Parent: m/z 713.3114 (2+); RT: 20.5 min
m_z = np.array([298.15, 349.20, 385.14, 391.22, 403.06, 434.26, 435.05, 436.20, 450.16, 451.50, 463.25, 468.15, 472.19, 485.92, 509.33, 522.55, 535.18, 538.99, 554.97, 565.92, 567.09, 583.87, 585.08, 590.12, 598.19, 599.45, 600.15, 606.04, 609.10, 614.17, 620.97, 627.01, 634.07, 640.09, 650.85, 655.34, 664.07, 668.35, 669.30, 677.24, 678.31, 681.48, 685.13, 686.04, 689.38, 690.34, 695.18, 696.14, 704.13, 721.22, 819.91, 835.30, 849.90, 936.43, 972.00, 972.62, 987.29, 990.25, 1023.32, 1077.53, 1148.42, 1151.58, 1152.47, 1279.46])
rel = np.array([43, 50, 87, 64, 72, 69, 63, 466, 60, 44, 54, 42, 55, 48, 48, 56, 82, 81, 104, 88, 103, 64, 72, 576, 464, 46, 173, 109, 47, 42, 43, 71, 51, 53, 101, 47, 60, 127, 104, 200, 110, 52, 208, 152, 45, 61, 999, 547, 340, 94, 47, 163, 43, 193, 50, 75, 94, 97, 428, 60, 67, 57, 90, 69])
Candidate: N[Deamidated]GTESTNDAVSAMK - 98%
PTMs: deamidation on N1; Molecular formula: C55H92N16O26S; Monoisotopic mass: 1424.6089 Da; Explained intensity: 33%; Backbone bonds with an ion: 11 of 13; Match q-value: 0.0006; Precursor neutral mass: 1424.608 Da; Residues whose order the peaks leave open: N1-T3
Explained peaks:
y3 349.20
b4-18 385.14
b4 403.06
y4 436.20
b5-18 472.19
y5 535.18
y6 606.04
a7 677.24
precursor-18(2+) 704.13
y7 721.22
y8 835.30
y9 936.43
b10 990.25
y10 1023.32
b11 1077.53
b12 1148.42
y11 1152.47
b13 1279.46

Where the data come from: Enzyme used for proteolysis: trypsin. Run on Orbitrap Fusion Lumos, fragmented with CID. Fragment m/z values are accurate only to about 0.5.